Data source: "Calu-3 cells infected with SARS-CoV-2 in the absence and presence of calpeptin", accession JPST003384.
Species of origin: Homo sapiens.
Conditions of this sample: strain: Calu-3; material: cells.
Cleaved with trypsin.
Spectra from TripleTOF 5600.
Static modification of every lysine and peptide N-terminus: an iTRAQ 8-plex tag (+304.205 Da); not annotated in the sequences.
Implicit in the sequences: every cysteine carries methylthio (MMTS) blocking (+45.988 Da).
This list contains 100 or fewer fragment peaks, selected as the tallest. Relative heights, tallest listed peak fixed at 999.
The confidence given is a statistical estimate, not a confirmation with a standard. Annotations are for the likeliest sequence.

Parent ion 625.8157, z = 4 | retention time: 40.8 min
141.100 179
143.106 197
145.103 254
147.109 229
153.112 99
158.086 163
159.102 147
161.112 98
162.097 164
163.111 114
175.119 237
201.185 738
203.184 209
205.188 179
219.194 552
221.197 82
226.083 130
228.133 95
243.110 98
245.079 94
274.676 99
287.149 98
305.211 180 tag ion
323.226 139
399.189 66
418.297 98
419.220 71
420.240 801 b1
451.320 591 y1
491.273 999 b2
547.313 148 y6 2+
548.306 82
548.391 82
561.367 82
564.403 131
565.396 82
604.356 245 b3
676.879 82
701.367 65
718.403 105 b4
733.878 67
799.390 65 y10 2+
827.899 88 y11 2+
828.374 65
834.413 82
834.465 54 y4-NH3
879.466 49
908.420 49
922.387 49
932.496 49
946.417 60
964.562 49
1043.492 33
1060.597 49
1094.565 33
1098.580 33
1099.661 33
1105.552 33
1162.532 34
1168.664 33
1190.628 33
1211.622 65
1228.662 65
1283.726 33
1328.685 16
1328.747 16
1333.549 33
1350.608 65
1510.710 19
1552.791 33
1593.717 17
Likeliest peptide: DAINQGMDEELERDEK, almost certain, 99%
Formula: C89[13C]14H170N28[15N]2O39S; Intensity explained: 34%; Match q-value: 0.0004; From protein: Pyruvate dehydrogenase E1 component subunit beta, mitochondrial (PDHB, P11177); Observed mass: 2499.234 Da; Order taken from the database: M7-E10, L11-E15